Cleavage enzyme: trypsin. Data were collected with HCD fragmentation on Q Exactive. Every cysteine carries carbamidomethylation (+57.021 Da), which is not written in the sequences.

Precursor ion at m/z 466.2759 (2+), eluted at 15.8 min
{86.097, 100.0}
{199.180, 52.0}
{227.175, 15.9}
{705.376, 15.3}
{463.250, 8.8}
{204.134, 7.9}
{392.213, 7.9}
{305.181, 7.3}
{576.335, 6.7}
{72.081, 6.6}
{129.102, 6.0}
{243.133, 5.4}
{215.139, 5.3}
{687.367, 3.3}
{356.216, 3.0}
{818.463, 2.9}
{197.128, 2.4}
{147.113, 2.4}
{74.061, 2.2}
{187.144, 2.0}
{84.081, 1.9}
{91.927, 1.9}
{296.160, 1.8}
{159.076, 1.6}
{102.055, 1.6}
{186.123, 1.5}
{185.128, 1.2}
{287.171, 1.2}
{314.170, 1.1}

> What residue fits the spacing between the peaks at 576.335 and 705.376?
Gap: 129.041 | Match: glutamate (E) | Residue mass: 129.043

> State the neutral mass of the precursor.
(m/z − 1.00728) × 2 = 930.537 Da.

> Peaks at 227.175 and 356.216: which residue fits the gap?
Gap 129.041: glutamate (E), residue mass 129.043.

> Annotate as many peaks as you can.
147.11 y1, 204.13 y2, 305.18 y3, 392.21 y4, 463.25 y5, 576.34 y6, 705.38 y7, 818.46 y8, 227.18 b2, 356.22 b3, 129.10 y1-H2O, 186.12 y2-H2O, 287.17 y3-H2O, 687.37 y7-H2O, 199.18 a2, 159.08 internal AS, 185.13 internal IA, 215.14 internal LE-CO, 243.13 internal LE, 296.16 internal EIA-H2O, 314.17 internal EIA, 74.06 Imm-T, 84.08 Imm-K-NH3, 86.10 Imm-L/I, 102.06 Imm-E

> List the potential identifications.
LLEIASTGK
Reliability: 99%

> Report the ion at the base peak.
Peak m/z 86.097 -> Imm-L/I: the immonium ion of leucine or isoleucine.

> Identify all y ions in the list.
y1, y2, y3, y4, y5, y6, y7 and y8.

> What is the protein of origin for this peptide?
Pyruvate flavodoxin/ferredoxin oxidoreductase domain protein (Cthe_2392, A3DI15, Acetivibrio thermocellus), residues 374 to 382.

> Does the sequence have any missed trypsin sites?
Count: 0.